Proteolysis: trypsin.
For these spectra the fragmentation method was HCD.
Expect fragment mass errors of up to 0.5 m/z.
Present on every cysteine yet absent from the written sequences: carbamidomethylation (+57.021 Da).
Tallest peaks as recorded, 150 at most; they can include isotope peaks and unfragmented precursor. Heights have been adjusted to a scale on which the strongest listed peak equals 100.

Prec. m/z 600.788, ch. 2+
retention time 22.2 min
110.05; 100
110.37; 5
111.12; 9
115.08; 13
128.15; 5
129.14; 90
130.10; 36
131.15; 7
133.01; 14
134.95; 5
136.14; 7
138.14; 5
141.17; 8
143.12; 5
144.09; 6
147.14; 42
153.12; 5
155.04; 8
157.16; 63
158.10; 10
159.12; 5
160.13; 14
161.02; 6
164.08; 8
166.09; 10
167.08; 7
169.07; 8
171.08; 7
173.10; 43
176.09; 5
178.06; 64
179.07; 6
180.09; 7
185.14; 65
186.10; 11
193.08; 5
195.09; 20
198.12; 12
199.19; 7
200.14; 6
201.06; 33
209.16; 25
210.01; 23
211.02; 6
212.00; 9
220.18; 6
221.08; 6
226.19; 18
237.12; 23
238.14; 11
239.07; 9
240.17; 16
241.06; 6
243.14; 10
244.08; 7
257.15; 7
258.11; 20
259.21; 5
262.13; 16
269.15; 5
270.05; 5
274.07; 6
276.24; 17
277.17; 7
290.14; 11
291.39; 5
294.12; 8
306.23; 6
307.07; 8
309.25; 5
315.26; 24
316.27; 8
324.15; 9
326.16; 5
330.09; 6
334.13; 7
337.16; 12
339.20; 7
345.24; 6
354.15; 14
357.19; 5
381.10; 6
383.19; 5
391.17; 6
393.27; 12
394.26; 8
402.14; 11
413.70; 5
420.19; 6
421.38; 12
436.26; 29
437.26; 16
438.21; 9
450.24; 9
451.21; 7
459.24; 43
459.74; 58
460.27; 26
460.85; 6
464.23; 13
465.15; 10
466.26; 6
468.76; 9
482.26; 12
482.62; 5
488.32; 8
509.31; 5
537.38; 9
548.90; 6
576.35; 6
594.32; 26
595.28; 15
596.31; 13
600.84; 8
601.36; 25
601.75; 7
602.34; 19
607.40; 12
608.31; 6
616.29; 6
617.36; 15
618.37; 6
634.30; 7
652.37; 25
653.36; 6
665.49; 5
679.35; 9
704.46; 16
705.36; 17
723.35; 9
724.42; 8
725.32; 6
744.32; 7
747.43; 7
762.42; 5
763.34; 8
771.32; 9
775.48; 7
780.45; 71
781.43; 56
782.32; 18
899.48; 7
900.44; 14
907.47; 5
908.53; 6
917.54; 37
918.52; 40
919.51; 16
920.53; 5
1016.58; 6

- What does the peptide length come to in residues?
  The peptide is 11 residues long.

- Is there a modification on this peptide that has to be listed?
  The answer is no.

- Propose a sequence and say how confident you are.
  ALVHGEGTCEK
Reliability: 0.99

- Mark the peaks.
  imm(H) 110.05; y1-H2O 129.14; y7 780.45; b2 185.14; a2 157.16; y8^2 459.24; y1 147.14; y8 917.54; y3 436.26; y5 594.32; y6-H2O 705.36; y2 276.24; y8-NH3 900.44; b4 421.38; b6 607.40; a4 393.27; y4 537.38; y6 723.35; y7-NH3 763.34; y8-H2O 899.48; b8-H2O 747.43; y5-H2O 576.35; b6 13C 608.31; y9 1016.58; y7-H2O 762.42; b9-H2O 907.47